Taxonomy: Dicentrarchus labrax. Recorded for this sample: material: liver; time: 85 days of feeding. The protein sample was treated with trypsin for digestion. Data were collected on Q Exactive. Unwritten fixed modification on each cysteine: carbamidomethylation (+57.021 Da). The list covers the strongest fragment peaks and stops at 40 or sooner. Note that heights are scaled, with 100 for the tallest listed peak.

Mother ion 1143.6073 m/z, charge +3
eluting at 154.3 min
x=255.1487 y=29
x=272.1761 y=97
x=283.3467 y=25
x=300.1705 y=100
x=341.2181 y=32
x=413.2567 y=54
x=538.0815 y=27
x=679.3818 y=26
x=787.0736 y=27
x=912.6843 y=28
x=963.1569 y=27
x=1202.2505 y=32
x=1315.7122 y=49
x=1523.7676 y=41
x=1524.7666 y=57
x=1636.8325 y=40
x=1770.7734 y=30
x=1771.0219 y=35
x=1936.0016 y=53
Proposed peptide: WLLLCNPGLAELIAEVIGEDYVKDLSQLEK
How sure: low, 60%
Runners-up: none close
Neutral mass: 3427.800 Da
Explained peaks: 272.1761 [a2], 300.1705 [b2], 413.2567 [b3], 1523.7676 [y13], 1524.7666 [y13 isotope], 1936.0016 [y17]